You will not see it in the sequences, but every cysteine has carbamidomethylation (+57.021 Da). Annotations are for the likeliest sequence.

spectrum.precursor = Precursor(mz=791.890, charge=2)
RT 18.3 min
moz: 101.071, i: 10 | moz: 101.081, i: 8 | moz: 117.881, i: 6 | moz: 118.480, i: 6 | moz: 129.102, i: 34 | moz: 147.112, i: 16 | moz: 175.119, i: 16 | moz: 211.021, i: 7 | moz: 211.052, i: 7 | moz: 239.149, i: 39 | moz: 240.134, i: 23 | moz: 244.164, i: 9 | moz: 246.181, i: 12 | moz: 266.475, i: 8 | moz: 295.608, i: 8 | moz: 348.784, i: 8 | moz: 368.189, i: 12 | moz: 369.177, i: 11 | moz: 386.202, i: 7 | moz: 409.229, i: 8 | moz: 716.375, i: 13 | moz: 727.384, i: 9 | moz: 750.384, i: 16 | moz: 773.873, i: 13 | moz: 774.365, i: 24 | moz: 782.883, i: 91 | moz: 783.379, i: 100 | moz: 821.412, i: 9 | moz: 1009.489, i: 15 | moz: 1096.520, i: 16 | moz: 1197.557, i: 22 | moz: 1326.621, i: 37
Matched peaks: y1 at 147.112, y2 at 246.181, y7 at 750.384, y8 at 821.412, y10 at 1009.489, y11 at 1096.520, y12 at 1197.557, y13 at 1326.621, b3 at 386.202, y1-H2O at 129.102, b2-H2O at 239.149, b2-NH3 at 240.134, b3-H2O at 368.189, b3-NH3 at 369.177, a1 at 101.071, p-H2O²⁺ at 782.883, p-NH3²⁺ at 783.379
Best match: QKETSSTAGMQTSVK - near certain, 99%
PTMs: none | Matched intensity: 76% | Precursor neutral mass: 1581.765 Da | Residues the ladder does not order: Q1-K2, S6-T7, G9-S13

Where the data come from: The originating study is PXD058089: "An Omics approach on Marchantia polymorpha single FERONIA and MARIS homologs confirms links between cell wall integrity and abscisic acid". Sampled organism(s): Marchantia polymorpha. Experimental condition: run type: fraction series; material: thallus with rhizoids; pooled conditions: Tak-1, Tak-2, Mpfer-1, Mpmri-1; extract: strong cation exchange fractionation; fraction: SCX fraction 7. The protein sample was treated with trypsin for digestion. Recorded with HCD fragmentation (instrument: Q Exactive Plus).